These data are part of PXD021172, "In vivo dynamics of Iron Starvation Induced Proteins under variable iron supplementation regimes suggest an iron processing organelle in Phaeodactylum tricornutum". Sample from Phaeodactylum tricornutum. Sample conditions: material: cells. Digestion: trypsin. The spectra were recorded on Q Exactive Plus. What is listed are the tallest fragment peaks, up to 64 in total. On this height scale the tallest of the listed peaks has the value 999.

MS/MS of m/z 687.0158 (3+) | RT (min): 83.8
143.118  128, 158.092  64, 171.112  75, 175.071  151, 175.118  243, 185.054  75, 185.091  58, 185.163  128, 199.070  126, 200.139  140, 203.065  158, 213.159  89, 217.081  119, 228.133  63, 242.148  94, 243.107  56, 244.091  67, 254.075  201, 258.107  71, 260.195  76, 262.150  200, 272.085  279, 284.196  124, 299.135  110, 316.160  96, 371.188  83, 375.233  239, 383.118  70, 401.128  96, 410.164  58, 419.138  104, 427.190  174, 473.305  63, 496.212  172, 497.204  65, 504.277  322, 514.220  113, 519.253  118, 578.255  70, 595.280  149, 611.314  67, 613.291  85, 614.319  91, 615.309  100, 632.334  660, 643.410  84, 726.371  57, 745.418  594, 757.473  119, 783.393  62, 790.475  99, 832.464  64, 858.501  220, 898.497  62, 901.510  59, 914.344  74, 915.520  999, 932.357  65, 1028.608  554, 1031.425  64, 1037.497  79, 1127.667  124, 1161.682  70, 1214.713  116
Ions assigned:
  175.118 y1
  262.150 y2
  375.233 y3
  504.277 y4
  632.334 y5
  745.418 y6
  858.501 y7
  915.520 y8
  1028.608 y9
  1127.667 y10
  1214.713 y11
  203.065 b2
  419.138 b4
  932.357 b9
  1031.425 b10
  158.092 y1-NH3
  614.319 y5-H2O
  615.309 y5-NH3
  898.497 y8-NH3
  185.054 b2-H2O
  272.085 b3-H2O
  401.128 b4-H2O
  914.344 b9-H2O
  175.071 a2
  143.118 internal IG-CO
  171.112 internal IG
  185.091 internal PS
  185.163 internal VI-CO
  199.070 internal SE-H2O
  213.159 internal VI
  217.081 internal SE
  242.148 internal LQ
  243.107 internal NQ
  258.107 internal QE
  284.196 internal IGL
  299.135 internal PSN
  427.190 internal PSNQ
  514.220 internal PSNQS
  613.291 internal PSNQSV
Shortlist:
  DSSEPSNQSVIGLLQELSR | 99%
Formula: C85H143N25O34
Calculated monoisotopic mass: 2058.0229 Da
Error: +1.3 ppm
Matched intensity: 76%
Cleavages seen: 13 of 18
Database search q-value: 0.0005
Measured neutral mass: 2058.026 Da
Residues the ladder does not order: D1-S2, S3-E4, P5-Q8